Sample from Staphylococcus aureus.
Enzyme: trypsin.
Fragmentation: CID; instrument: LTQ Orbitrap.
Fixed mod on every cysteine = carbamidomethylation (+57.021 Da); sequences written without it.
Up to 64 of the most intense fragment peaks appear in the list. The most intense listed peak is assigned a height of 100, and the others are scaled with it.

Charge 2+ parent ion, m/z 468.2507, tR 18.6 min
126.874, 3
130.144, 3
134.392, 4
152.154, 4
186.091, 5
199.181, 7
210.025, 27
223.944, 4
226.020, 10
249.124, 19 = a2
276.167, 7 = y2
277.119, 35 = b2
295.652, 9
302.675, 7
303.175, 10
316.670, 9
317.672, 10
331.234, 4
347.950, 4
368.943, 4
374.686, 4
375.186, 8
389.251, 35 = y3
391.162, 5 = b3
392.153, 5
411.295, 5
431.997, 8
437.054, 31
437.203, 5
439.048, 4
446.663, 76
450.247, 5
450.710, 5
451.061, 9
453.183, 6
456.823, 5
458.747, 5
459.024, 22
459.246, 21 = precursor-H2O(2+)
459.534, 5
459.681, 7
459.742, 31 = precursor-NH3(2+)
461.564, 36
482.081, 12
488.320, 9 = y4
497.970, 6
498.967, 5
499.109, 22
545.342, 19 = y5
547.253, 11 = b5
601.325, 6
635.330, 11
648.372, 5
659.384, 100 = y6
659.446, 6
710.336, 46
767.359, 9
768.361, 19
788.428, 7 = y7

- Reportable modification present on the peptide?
  No, none to report.

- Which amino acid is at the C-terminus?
  The residue is arginine (R).

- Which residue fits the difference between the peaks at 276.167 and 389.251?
  The residue matching the gap of 113.084 is leucine or isoleucine (L/I), residue mass 113.084.

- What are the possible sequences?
  FENGVITR
Chance of being right: 99%

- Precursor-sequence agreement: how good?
  The calculated value is m/z 468.2509, and the resulting error is -0.4 ppm.

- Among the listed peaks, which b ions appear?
  b2, b3 and b5.

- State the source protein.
  Maebl (CNH36_09280, A0AAU8X150), residues 391 to 398; the same sequence is also encoded elsewhere (other genes: 22).